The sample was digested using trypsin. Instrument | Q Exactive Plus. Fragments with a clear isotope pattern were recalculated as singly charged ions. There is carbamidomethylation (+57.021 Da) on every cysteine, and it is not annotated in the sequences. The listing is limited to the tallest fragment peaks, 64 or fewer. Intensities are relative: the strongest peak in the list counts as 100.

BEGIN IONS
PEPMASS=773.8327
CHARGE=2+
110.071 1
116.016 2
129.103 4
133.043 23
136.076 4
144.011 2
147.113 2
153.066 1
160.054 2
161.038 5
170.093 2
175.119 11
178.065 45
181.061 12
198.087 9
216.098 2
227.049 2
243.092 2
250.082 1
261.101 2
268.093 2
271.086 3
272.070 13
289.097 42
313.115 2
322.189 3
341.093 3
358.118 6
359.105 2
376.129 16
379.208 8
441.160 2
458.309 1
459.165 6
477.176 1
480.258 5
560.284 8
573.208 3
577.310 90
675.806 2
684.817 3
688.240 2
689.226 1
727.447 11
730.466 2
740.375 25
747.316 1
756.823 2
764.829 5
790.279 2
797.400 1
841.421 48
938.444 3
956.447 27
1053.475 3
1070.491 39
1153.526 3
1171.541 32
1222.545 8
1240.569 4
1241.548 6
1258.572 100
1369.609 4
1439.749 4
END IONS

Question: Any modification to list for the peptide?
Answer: No, there is none to report.

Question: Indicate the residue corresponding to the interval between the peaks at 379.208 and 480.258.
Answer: The spacing comes out at 101.050. That corresponds to threonine (T), residue mass 101.048.

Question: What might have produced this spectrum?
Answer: CQSTNDTYPTGFR
Probability: 99%

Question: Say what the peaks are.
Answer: 133.043 -> a1, 136.076 -> immonium Y, 175.119 -> y1, 198.087 -> internal QS-H2O, 216.098 -> internal QS, 261.101 -> a2, 271.086 -> b2-H2O, 272.070 -> b2-NH3, 289.097 -> b2, 322.189 -> y2, 358.118 -> b3-H2O, 359.105 -> b3-NH3, 376.129 -> b3, 379.208 -> y3, 459.165 -> b4-H2O, 477.176 -> b4, 480.258 -> y4, 560.284 -> y5-NH3, 573.208 -> b5-H2O, 577.310 -> y5, 684.817 -> y12-H2O 2+, 688.240 -> b6-H2O, 689.226 -> b6-NH3, 740.375 -> y6, 764.829 -> precursor-H2O 2+, 841.421 -> y7, 938.444 -> y8-H2O, 956.447 -> y8, 1070.491 -> y9, 1153.526 -> y10-H2O, 1171.541 -> y10, 1240.569 -> y11-H2O, 1241.548 -> y11-NH3, 1258.572 -> y11, 1369.609 -> y12-NH3

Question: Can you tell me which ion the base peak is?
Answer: What appears at m/z 1258.572 is y11, namely the last 11 residues (STNDTYPTGFR), charge 1+.

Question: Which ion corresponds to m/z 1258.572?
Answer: At m/z 1258.572: y11, corresponding to the last 11 residues (STNDTYPTGFR), charge 1+.

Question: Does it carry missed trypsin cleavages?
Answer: Missed sites: 0.

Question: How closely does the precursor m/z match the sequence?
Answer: m/z (calc) = 773.8332; error = -0.6 ppm.